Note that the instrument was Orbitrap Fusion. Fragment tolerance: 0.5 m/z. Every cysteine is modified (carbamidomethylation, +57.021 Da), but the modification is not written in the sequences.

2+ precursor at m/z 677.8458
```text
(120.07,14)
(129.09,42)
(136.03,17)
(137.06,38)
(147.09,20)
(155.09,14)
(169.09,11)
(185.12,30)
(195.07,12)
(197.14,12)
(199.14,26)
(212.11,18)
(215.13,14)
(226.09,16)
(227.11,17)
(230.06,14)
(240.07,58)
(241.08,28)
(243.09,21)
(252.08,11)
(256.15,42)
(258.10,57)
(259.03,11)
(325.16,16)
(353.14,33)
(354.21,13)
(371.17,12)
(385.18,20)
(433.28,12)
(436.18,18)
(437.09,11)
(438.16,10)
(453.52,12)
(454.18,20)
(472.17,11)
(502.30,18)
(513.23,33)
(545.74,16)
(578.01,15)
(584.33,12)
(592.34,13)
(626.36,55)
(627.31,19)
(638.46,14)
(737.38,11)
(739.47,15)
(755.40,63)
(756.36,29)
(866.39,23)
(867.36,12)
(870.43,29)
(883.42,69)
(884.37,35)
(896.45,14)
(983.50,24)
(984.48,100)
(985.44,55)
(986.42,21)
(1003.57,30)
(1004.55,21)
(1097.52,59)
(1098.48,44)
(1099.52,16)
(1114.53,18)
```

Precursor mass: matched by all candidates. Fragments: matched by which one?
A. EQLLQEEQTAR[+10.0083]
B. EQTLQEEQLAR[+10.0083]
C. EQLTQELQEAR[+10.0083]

Best fit: C
Number of matched b and y ions: 9 for A, 10 for B and 13 for C.

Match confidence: 99%
Annotation: y1 185.12 | a2 230.06 | b2-H2O 240.07 | y2 256.15 | b2 258.10 | b3-H2O 353.14 | b3 371.17 | y3 385.18 | b4-H2O 454.18 | b4 472.17 | y4 513.23 | y5 626.36 | y5 M+1 627.31 | y6-H2O 737.38 | y6 755.40 | y6 M+1 756.36 | y7-NH3 866.39 | y7-NH3 M+1 867.36 | y7 883.42 | y7 M+1 884.37 | y8 984.48 | y8 M+1 985.44 | y9 1097.52 | y9 M+1 1098.48